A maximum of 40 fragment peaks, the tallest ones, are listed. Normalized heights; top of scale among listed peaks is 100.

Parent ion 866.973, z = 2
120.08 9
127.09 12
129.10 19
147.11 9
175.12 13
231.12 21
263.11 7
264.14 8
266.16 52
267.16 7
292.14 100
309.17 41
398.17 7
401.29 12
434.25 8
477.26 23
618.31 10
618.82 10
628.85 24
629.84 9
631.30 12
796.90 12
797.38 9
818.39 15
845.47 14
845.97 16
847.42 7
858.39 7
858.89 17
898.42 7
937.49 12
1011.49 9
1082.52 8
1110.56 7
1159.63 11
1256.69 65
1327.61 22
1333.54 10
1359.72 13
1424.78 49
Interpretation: [Carbamyl]-KHPAPPPSNYEILVK (prob. 0.90)
Modifications: carbamylation on the N-terminus; Chemical formula: C80H125N21O22; Intensity explained: 49%; Backbone bonds with an ion: 5 of 14; Taxon: Homo sapiens; Precursor neutral mass: 1731.931 Da; Order not shown by the fragments: K1-H2, P3-A4, P6-E11, I12-V14
Annotation: 292.14 b2-NH3; 1256.69 y11; 1424.78 y13; 309.17 b2; 628.85 y11(2+); 477.26 b4; 129.10 y1-H2O; 631.30 b11(2+); 1159.63 y10; 147.11 y1

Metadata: The sample under study is from Homo sapiens. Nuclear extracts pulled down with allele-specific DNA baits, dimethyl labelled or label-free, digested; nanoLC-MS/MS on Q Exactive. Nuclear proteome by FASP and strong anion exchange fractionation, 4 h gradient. The sample: strain: LoVo. Enzyme: trypsin. Fragmented using HCD.